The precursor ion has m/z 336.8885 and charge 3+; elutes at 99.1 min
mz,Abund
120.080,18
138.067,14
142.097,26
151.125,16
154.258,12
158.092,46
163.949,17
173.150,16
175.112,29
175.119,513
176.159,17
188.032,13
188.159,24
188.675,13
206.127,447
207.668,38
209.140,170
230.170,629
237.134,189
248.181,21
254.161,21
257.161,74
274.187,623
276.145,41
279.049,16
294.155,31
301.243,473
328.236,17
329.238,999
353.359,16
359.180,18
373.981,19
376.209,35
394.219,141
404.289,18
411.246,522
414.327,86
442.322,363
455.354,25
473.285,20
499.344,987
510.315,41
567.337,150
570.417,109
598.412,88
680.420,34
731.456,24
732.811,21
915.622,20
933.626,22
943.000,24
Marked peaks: y1 +R = 175.119, y2 +V = 274.187, y3 +H = 411.246, y3^2+ = 206.127, y4 +V = 510.315, y5 +G = 567.337, y6 +I = 680.420, b1 +[+229.1629]-V = 329.238, b2 +I = 442.322, b3 +G = 499.344, b4 +V = 598.412, y1-NH3 = 158.092, y2-NH3 = 257.161, y3-NH3 = 394.219, a1 = 301.243, a2 = 414.327, a4 = 570.417, int. VH-CO = 209.140, int. VH = 237.134, int. GVH = 294.155, cleaved tag = 230.170
First choice: [+229.1629]-VIGVHVR
Chance of being right: 99%
Chemical formula: C43[13C]4H82N13[15N]O10 | Calculated monoisotopic mass: 1007.6443 Da | Share of listed intensity explained: 91% | Cleavages seen: 6 of 6 | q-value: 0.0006 | Protein's organism: Homo sapiens | Observed mass: 1007.644 Da | Termini: one end was not made by the enzyme | Order not fixed by the main ion series: none

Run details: Sampled organism(s): Homo sapiens. The sample: material: lung tissue; clinical group: never-smoker lung adenocarcinoma without EGFR or ALK alteration; extract: tryptic peptides, high-pH reversed-phase fraction, global proteome; fraction: 15. The peptides result from digestion with trypsin. The fragmentation method was HCD, and the measurements were made on Q Exactive.